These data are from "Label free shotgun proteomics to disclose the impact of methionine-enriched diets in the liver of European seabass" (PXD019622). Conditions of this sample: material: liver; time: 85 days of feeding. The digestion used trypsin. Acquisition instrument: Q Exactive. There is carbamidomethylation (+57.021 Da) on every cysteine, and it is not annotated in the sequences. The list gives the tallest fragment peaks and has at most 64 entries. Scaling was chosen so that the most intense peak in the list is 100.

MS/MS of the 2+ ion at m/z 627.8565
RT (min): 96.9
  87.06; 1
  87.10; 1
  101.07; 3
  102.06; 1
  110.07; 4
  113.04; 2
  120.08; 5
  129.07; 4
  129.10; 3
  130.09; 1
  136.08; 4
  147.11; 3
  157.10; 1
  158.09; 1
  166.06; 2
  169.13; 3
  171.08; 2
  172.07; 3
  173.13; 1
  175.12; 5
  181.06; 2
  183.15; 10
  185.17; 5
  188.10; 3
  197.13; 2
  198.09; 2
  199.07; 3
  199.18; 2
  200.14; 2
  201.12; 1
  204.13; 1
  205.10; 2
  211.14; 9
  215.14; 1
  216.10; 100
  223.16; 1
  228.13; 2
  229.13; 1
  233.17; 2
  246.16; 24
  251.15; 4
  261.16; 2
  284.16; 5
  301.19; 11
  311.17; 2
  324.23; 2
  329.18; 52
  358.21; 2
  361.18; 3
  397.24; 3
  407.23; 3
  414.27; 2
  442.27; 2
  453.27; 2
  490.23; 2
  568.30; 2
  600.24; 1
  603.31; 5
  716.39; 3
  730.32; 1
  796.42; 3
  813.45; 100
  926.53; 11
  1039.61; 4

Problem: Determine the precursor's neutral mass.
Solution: Mass (neutral) 1253.698 Da, computed as (m/z − 1.00728) × 2.

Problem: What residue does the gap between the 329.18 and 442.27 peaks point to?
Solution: The spacing of 113.09 matches leucine or isoleucine (L/I), whose residue mass is 113.08.

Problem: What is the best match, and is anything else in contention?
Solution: TNIIPIIEDAR
Conf.: confident

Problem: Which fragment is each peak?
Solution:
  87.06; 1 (imm. N)
  87.10; 1 (unassigned)
  101.07; 3 (unassigned)
  102.06; 1 (imm. E)
  110.07; 4 (unassigned)
  113.04; 2 (unassigned)
  120.08; 5 (unassigned)
  129.07; 4 (unassigned)
  129.10; 3 (unassigned)
  130.09; 1 (unassigned)
  136.08; 4 (unassigned)
  147.11; 3 (unassigned)
  157.10; 1 (unassigned)
  158.09; 1 (y1-NH3)
  166.06; 2 (unassigned)
  169.13; 3 (unassigned)
  171.08; 2 (unassigned)
  172.07; 3 (unassigned)
  173.13; 1 (unassigned)
  175.12; 5 (y1)
  181.06; 2 (unassigned)
  183.15; 10 (internal-IP-CO)
  185.17; 5 (unassigned)
  188.10; 3 (a2)
  197.13; 2 (unassigned)
  198.09; 2 (b2-H2O)
  199.07; 3 (b2-NH3)
  199.18; 2 (unassigned)
  200.14; 2 (internal-NI-CO)
  201.12; 1 (unassigned)
  204.13; 1 (unassigned)
  205.10; 2 (unassigned)
  211.14; 9 (internal-IP)
  215.14; 1 (unassigned)
  216.10; 100 (b2)
  223.16; 1 (unassigned)
  228.13; 2 (internal-NI)
  229.13; 1 (y2-NH3)
  233.17; 2 (unassigned)
  246.16; 24 (y2)
  251.15; 4 (unassigned)
  261.16; 2 (unassigned)
  284.16; 5 (unassigned)
  301.19; 11 (a3)
  311.17; 2 (b3-H2O)
  324.23; 2 (internal-IIP)
  329.18; 52 (b3)
  358.21; 2 (unassigned)
  361.18; 3 (y3)
  397.24; 3 (unassigned)
  407.23; 3 (y7++)
  414.27; 2 (a4)
  442.27; 2 (b4)
  453.27; 2 (internal-PIIE)
  490.23; 2 (y4)
  568.30; 2 (internal-PIIED)
  600.24; 1 (unassigned)
  603.31; 5 (y5)
  716.39; 3 (y6)
  730.32; 1 (unassigned)
  796.42; 3 (y7-NH3)
  813.45; 100 (y7)
  926.53; 11 (y8)
  1039.61; 4 (y9)

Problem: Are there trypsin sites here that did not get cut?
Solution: None.

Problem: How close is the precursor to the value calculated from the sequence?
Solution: The calculated m/z is 627.8563, so the error is +0.4 ppm.

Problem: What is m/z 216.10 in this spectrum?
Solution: At m/z 216.10: b2, corresponding to the first 2 residues (TN), charge 1+.